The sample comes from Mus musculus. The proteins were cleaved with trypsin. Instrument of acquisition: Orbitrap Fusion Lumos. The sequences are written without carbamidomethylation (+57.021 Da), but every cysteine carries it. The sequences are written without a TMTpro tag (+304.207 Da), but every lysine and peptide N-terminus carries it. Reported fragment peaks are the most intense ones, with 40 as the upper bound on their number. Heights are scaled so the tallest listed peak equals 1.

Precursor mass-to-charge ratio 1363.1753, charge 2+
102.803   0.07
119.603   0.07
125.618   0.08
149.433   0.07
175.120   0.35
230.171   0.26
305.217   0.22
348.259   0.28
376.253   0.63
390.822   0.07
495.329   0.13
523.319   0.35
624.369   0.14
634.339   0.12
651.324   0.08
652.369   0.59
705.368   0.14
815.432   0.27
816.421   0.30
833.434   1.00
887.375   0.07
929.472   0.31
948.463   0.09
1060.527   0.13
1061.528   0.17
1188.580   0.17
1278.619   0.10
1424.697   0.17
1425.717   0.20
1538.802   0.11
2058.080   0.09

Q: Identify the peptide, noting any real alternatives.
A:
1) AFEYNMQIFSELDQAGSMLAR | very high

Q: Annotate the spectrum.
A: 175.12 is y1, 305.22 is intact tag, 348.26 is a1, 376.25 is b1, 495.33 is a2, 523.32 is b2, 624.37 is a3, 634.34 is y6, 652.37 is b3, 705.37 is y7, 815.43 is b4, 816.42 is y8-17, 833.43 is y8, 929.47 is b5, 948.46 is y9, 1060.53 is b6, 1061.53 is b6 isotope, 1188.58 is b7, 1424.70 is y13

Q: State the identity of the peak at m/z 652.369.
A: mz=652.369; ion=b3; description=the first 3 residues (AFE), charge 1+

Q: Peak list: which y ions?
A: y1, y6, y7, y8, y9 and y13.

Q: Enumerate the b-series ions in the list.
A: b1, b2, b3, b4, b5, b6 and b7.